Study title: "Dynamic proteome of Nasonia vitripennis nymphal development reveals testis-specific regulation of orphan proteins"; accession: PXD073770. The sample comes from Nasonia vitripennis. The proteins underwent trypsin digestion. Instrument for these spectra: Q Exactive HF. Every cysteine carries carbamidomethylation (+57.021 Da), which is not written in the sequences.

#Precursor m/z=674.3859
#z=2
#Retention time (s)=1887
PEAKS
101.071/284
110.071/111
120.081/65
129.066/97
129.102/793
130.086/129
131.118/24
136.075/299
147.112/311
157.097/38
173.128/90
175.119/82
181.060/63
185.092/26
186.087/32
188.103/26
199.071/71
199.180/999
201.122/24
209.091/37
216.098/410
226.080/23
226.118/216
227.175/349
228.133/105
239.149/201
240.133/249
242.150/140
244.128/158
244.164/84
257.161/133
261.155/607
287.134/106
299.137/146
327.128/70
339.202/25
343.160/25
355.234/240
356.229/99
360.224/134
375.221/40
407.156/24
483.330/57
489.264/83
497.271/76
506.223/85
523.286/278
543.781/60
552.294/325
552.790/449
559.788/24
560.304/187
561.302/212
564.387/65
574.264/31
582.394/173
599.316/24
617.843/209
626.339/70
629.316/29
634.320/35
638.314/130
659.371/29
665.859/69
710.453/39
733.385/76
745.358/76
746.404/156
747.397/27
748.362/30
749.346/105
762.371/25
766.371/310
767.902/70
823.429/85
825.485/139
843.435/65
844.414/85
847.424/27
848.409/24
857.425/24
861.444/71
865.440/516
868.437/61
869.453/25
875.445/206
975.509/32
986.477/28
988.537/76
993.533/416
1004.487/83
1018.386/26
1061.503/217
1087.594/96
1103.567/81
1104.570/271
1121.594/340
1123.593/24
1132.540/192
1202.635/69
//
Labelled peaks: y1 +K at 147.112; y2 +N at 261.155; y3 +V at 360.224; y4 +Y at 523.286; y5 +D at 638.314; y6 +Q at 766.371; y7 +V at 865.440; y8 +K at 993.533; y8(2+) at 497.271; y9 +Q at 1121.594; y9(2+) at 561.302; y10(2+) +I at 617.843; b2 +II at 227.175; b3 +Q at 355.234; b4 +K at 483.330; b5 +V at 582.394; b6 +Q at 710.453; b7 +D at 825.485; b8 +Y at 988.537; y1-H2O at 129.102; y1-NH3 at 130.086; y2-NH3 at 244.128; y6-H2O at 748.362; y6-NH3 at 749.346; y7-H2O at 847.424; y7-NH3 at 848.409; y9-NH3 at 1104.570; y9-H2O(2+) at 552.294; y9-NH3(2+) at 552.790; b5-H2O at 564.387; a2 at 199.180; int VQ at 228.133; int IQ at 242.150; int QK at 257.161; int VQD at 343.160; int QKV at 356.229; int QDY at 407.156; int VQDY at 506.223; immonium Q at 101.071; immonium Y at 136.075
Call: IIQKVQDYVNK
Est. probability: 99%
Mods: none | Elemental formula: C61H102N16O18 | Mass error: +1.1 ppm | Bonds covered: 10 of 10 | From protein: Uncharacterized protein (A0A7M7G0T6) | Residues: 177-187 | Protein's organism: Nasonia vitripennis | Neutral mass: 1346.757 Da | Stretches of unproven order: none